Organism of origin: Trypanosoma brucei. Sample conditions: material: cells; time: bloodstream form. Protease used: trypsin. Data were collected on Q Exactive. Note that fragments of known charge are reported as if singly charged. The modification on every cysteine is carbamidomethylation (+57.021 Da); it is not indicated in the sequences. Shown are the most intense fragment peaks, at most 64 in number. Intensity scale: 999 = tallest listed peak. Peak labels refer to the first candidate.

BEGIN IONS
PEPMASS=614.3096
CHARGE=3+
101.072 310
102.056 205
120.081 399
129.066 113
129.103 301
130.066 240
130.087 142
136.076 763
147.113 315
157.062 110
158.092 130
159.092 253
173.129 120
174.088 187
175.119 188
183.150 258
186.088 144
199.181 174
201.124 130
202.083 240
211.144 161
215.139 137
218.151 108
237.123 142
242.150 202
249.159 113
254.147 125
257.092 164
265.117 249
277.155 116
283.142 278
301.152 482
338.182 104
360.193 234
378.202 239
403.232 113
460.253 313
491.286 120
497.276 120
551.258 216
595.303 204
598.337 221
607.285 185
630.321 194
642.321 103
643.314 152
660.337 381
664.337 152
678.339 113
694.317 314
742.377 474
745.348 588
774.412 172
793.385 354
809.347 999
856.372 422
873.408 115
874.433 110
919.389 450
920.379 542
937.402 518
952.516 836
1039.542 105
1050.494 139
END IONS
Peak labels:
- 147.113: y1
- 218.151: y2
- 403.232: y4
- 460.253: y5
- 607.285: y6
- 694.317: y7
- 809.347: y8
- 937.402: y9
- 1050.494: y10
- 202.083: b2
- 301.152: b3
- 678.339: b6
- 129.103: y1-18
- 130.087: y1-17
- 201.124: y2-17
- 630.321: y7-64
- 745.348: y8-64
- 873.408: y9-64
- 919.389: y9-18
- 920.379: y9-17
- 283.142: b3-18
- 497.276: b5-18
- 660.337: b6-18
- 774.412: b7-17
- 174.088: a2
- 158.092: int GQ-28
- 186.088: int GQ
- 215.139: int LT
- 237.123: int TY-28
- 242.150: int LQ
- 249.159: int YL-28
- 265.117: int TY
- 277.155: int YL
- 360.193: int LTY-18
- 378.202: int LTY
- 491.286: int LTYL
- 101.072: immonium Q
- 136.076: immonium Y
Shortlist: {"NSVLTYLLQDSM[+15.9949]GGQAK": "secure"}
Elemental formula: C78H129N21O28S; Precursor error: +1.8 ppm; Intensity explained: 63%; Bonds covered: 12 of 16; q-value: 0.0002; Protein: Kinesin-like protein (Tb10.61.1750, Q388B7); Location: 765-781; Organism: Trypanosoma brucei; Observed mass: 1839.907 Da